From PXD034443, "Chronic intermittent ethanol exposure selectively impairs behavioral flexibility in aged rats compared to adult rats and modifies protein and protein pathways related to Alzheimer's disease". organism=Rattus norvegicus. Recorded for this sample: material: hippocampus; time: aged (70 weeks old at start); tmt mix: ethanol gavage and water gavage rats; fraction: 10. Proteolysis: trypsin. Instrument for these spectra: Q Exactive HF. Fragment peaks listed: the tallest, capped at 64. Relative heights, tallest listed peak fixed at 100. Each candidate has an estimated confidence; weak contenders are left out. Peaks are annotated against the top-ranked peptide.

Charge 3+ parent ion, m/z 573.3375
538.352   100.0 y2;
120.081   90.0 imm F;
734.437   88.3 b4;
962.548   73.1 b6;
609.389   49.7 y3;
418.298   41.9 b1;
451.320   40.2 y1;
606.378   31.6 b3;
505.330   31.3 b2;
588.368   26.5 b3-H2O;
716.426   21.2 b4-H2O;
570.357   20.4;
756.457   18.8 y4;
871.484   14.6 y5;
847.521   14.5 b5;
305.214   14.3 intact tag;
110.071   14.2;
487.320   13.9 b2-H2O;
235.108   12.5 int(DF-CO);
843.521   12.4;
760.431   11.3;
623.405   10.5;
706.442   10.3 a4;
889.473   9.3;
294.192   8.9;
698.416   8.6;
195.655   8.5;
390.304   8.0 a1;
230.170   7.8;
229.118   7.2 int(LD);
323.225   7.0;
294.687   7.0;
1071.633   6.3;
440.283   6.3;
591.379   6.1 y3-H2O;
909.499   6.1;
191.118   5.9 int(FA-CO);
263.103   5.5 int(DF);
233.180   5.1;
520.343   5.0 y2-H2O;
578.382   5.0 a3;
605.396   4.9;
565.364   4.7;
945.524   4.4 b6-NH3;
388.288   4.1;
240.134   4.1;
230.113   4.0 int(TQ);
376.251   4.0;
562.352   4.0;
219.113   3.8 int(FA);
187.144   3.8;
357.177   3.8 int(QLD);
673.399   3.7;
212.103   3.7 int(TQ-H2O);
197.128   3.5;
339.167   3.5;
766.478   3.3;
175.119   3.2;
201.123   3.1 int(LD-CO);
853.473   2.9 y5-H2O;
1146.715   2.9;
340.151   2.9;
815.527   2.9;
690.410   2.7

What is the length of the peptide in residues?
The peptide is 10 residues long.

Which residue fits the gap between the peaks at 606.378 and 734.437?
The two peaks differ by 128.059; this matches glutamine (Q), residue mass 128.059.

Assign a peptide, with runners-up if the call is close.
[TMTpro]-ISTQLDFASK[TMTpro], very high, 99%

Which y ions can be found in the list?
y1, y2, y3, y4 and y5.